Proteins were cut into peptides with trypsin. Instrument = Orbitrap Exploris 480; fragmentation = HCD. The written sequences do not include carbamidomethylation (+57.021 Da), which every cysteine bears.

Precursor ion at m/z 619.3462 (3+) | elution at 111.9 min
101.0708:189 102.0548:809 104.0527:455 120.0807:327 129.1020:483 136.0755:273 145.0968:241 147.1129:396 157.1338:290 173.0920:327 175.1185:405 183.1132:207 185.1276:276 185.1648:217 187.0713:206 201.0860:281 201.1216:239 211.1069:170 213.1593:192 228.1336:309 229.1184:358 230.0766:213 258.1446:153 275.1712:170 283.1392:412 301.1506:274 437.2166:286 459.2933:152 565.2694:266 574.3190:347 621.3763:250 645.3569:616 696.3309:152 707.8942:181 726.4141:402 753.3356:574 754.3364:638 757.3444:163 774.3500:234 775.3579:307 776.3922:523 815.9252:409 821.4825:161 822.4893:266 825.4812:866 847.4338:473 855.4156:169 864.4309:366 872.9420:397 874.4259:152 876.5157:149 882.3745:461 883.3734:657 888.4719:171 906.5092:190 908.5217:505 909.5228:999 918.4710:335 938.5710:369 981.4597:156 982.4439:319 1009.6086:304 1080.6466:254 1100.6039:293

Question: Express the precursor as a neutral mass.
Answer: It comes to 1855.017 Da, via (m/z − 1.00728) × 3.

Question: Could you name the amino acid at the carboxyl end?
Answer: K, that is, lysine.

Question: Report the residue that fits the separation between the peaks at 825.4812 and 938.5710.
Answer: Taking the difference yields 113.0898, in agreement with leucine or isoleucine (L/I), residue mass 113.0841.

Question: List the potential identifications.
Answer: VIDREIVLAAMADAIQK
Assignment confidence: secure
Could also be: none found

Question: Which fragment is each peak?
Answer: 101.0708 Imm-Q, 102.0548 Imm-E, 104.0527 Imm-M, 129.1020 y1-H2O, 147.1129 y1, 185.1648 a2, 213.1593 b2, 258.1446 y2-NH3, 275.1712 y2, 459.2933 y4, 574.3190 y5, 645.3569 y6, 726.4141 b6, 776.3922 y7, 825.4812 b7, 847.4338 y8, 918.4710 y9, 938.5710 b8, 1009.6086 b9, 1080.6466 b10
Probably mixed in: TAETELEVVEGMQFDR (3+, m/z 618.62): 173.0920 b2, 175.1185 y1, 437.2166 y3, 565.2694 y4, 753.3356 y6, 774.3500 b7, 882.3745 y7